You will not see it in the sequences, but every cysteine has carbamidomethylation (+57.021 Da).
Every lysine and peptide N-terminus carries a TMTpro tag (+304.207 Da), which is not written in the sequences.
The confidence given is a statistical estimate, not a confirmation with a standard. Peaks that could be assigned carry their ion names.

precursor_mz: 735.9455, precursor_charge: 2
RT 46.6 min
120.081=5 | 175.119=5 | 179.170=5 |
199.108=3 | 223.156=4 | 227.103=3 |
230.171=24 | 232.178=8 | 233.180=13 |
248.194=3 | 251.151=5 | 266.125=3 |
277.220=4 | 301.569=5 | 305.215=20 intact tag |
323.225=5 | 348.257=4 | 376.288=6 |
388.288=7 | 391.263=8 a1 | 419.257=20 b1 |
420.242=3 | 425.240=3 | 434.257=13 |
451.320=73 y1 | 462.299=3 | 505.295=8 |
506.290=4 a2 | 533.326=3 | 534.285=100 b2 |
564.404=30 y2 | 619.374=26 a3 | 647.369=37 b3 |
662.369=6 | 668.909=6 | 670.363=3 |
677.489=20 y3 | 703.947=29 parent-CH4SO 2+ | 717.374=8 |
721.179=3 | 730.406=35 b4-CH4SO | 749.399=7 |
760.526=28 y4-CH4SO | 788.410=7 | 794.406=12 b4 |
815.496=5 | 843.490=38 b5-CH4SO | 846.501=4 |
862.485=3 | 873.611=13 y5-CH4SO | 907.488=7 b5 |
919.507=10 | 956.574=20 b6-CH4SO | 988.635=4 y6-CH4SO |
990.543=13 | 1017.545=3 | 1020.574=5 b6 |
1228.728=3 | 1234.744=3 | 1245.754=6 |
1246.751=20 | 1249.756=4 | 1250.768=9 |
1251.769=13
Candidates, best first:
1) NDIM(+15.99)LIK [moderate, 70%]
2) NDLM(+15.99)LIK [very low, 10%]
3) NDIM(+15.99)LLK [very low, 10%]
4) NDLM(+15.99)LLK [very low, 10%]

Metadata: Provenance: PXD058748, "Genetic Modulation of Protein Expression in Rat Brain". organism=Rattus norvegicus. Experimental condition: material: whole brain. The digestion used trypsin. Setup: Orbitrap Fusion, HCD.